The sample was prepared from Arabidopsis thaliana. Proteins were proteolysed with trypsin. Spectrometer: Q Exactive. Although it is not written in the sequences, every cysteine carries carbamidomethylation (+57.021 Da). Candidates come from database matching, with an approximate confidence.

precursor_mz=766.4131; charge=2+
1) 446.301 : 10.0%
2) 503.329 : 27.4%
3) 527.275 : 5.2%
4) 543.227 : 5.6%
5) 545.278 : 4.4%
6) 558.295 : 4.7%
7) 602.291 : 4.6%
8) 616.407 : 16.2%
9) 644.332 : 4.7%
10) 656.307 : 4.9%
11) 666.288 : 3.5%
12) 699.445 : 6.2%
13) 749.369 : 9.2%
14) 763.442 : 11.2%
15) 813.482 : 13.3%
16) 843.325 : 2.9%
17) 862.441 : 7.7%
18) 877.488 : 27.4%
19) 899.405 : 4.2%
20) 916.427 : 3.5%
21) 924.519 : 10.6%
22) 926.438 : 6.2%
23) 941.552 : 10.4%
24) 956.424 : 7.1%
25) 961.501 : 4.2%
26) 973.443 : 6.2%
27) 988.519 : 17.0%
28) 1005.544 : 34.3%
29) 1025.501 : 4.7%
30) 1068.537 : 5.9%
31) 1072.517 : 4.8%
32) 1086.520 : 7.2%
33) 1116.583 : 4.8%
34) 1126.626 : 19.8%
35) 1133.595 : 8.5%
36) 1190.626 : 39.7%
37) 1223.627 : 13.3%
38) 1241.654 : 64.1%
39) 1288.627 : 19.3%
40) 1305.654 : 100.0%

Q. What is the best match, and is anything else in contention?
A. LIDGQQNM[Oxidation]LGLVSK [99%]

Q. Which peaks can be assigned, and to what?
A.
446.301	y4
558.295	y10-18^2
616.407	y6
644.332	y12-18^2
699.445	y7-64
763.442	y7
813.482	y8-64
877.488	y8
899.405	b8-17
916.427	b8
941.552	y9-64
988.519	y9-17
1005.544	y9
1086.520	b10
1116.583	y10-17
1126.626	y11-64
1133.595	y10
1190.626	y11
1241.654	y12-64
1288.627	y12-17
1305.654	y12